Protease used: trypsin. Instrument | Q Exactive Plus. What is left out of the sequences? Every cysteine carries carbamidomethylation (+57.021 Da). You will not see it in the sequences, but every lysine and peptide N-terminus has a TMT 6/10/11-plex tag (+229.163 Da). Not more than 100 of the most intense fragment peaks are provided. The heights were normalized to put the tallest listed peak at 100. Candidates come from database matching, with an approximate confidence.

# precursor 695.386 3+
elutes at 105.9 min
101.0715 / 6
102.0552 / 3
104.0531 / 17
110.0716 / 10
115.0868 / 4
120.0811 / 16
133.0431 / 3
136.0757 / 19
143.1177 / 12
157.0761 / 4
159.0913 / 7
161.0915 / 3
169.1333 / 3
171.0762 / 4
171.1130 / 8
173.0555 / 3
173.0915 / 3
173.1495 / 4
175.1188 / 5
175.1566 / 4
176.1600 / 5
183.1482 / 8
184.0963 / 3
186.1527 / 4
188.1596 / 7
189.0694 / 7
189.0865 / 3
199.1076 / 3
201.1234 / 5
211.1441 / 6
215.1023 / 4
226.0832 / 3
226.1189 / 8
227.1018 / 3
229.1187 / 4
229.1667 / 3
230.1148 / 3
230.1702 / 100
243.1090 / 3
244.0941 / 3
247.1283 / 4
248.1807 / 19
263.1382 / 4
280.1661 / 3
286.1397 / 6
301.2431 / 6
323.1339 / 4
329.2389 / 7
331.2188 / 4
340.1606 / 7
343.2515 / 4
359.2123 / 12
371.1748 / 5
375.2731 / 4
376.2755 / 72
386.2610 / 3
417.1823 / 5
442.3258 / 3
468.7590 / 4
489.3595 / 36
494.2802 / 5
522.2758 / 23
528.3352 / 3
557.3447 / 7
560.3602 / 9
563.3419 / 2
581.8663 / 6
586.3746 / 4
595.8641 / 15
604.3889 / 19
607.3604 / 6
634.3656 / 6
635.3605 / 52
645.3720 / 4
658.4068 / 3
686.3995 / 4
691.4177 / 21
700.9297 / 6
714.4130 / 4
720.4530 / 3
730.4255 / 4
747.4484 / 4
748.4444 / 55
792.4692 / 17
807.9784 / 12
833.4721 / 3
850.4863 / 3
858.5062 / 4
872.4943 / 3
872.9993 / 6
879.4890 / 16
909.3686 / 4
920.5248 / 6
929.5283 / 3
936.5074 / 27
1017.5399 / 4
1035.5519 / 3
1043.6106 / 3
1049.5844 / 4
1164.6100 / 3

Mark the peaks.
102.0552 = imm E; 104.0531 = imm M; 136.0757 = imm Y; 143.1177 = GL-CO internal; 161.0915 = TS-CO internal; 171.0762 = TS-H2O internal; 171.1130 = GL internal; 173.0555 = DG internal; 173.0915 = AT internal; 189.0694 = MG internal; 189.0865 = TS internal; 201.1234 = LD-CO internal; 229.1187 = LD internal; 230.1148 = GAT internal; 230.1702 = cleaved tag; 244.0941 = DGA internal; 286.1397 = GLD internal; 331.2188 = a1; 359.2123 = b1; 376.2755 = y1; 417.1823 = MGLD internal; 489.3595 = y2; 494.2802 = a2; 522.2758 = b2; 586.3746 = y3-H2O; 604.3889 = y3; 607.3604 = a3; 635.3605 = b3; 691.4177 = y4; 720.4530 = a4; 748.4444 = b4; 792.4692 = y5; 879.4890 = b5; 920.5248 = y7; 936.5074 = b6; 1017.5399 = y8-H2O; 1035.5519 = y8; 1049.5844 = b7; 1164.6100 = b8

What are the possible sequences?
EYLIMGLDGATSDLK, 0.99

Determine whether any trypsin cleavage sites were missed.
Missed sites: 0.

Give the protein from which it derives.
C4a anaphylatoxin (LOC481722, A0A8P0PB17), residues 1836 to 1850 (shared; other genes: 1).

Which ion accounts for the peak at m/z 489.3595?
The ion at m/z 489.3595 is y2, corresponding to the last 2 residues (LK), charge 1+.

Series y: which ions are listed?
y1, y2, y3, y4, y5, y7 and y8.